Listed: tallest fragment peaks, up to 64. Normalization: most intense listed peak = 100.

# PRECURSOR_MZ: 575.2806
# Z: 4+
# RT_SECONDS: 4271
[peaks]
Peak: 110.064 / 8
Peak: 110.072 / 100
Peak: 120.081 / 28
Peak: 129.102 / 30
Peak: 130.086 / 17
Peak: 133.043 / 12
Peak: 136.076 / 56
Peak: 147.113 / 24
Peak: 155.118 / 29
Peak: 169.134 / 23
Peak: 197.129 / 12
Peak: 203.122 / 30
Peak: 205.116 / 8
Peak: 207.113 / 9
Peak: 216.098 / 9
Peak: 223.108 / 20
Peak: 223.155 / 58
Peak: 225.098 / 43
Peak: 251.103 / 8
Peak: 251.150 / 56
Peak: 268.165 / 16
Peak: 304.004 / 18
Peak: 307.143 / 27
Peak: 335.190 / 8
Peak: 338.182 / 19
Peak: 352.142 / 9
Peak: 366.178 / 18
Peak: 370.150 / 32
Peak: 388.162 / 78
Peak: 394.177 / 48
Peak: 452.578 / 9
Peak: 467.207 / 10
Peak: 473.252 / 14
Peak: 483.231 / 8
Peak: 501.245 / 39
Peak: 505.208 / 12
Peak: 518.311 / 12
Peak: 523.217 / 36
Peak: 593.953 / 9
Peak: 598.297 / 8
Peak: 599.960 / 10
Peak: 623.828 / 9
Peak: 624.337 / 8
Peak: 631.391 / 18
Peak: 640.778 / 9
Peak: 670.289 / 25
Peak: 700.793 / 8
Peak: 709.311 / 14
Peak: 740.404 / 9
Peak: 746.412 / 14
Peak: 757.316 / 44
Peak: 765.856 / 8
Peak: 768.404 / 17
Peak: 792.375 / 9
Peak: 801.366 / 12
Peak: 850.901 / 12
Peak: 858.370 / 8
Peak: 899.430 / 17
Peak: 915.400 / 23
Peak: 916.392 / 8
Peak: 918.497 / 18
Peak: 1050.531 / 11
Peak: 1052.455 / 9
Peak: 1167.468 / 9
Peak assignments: Imm-H = 110.072, Imm-F = 120.081, y1-H2O = 129.102, y1-NH3 = 130.086, Imm-C(cam) = 133.043, Imm-Y = 136.076, y1 = 147.113, int PV-CO = 169.134, int PV = 197.129, a2 = 223.108, int HI-CO = 223.155, int SH = 225.098, b2 = 251.103, int HI = 251.150, int PVA = 268.165, y2 = 307.143, int SHI = 338.182, int HLD = 366.178, b3-H2O = 370.150, b3 = 388.162, y3 = 394.177, a4 = 473.252, b4-H2O = 483.231, b4 = 501.245, y4-H2O = 505.208, int PVALH = 518.311, y4 = 523.217, b5 = 598.297, y16³⁺ = 599.960, b11²⁺ = 623.828, int PVALHL = 631.391, y11²⁺ = 640.778, y5 = 670.289, y12-NH3²⁺ = 700.793, y12²⁺ = 709.311, a7 = 740.404, y6 = 757.316, y13²⁺ = 765.856, b7 = 768.404, y14-H2O²⁺ = 792.375, y14²⁺ = 801.366, y15²⁺ = 850.901, y7 = 858.370, y16²⁺ = 899.430, y8 = 915.400, y9 = 1052.455, y10 = 1167.468
Sequence: YSHIPVALHLDHGTSFESC[+57.0215]K
Est. probability: 99%
Calculated mass: 2297.0899 Da | Mass error: +1.5 ppm | Cleavages seen: 18 of 19 | From protein: Fructose-1,6-bisphosphate aldolase, class II (fba, A0ABN0BAG8) | Position in protein: 72-91 | Taxon: Helicobacter cinaedi | Observed mass: 2297.093 Da

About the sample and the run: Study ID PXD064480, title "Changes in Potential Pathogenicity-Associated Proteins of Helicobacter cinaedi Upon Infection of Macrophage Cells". The sample was sourced from Helicobacter cinaedi CCUG 18818 = ATCC BAA-847. The sample was digested using trypsin. For these measurements the instrument was Q Exactive HF.